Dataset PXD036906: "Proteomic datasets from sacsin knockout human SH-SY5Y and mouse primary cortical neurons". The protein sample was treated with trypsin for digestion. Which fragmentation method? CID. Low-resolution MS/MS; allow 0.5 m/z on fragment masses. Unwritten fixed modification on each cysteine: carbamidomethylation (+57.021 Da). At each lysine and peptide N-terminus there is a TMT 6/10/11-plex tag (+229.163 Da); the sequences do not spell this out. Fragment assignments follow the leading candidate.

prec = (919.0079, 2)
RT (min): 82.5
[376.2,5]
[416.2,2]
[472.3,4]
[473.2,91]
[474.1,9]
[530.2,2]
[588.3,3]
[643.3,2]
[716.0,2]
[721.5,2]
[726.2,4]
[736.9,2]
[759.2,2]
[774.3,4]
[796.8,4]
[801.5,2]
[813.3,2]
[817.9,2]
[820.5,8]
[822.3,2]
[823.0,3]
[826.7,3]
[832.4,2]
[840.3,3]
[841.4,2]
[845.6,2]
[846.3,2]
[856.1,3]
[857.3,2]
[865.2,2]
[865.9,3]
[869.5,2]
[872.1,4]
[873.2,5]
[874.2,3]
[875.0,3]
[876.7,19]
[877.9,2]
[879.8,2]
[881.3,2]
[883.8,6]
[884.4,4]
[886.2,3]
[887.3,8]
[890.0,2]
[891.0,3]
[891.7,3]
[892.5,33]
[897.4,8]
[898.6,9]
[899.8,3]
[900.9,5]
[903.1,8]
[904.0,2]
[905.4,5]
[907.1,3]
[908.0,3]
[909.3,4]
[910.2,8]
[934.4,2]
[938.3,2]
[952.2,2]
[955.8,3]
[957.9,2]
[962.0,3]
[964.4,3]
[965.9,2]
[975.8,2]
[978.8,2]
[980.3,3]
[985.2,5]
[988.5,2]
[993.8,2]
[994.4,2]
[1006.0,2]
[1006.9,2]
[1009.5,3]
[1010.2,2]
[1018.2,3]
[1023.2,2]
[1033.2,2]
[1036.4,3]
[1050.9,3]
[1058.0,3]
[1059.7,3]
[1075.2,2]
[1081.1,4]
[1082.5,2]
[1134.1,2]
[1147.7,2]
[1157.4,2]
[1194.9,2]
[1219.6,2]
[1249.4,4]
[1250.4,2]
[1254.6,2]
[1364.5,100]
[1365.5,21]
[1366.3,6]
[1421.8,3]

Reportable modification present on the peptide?
The answer is no.

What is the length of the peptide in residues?
Residues: 12.

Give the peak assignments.
376.2 (y1), 416.2 (b1), 473.2 (y2 or b2), 588.3 (y3), 643.3 (b4), 774.3 (b5), 801.5 (y5), 873.2 (b6), 874.2 (b6 iso1), 964.4 (y6), 1036.4 (b7), 1249.4 (b9), 1250.4 (b9 iso1), 1364.5 (y10 or b10), 1421.8 (y11)

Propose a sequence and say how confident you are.
WGGIMVYNVDPK
Confidence: high

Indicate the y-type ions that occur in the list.
y1, y3, y5, y6 and y11.

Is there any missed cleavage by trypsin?
None.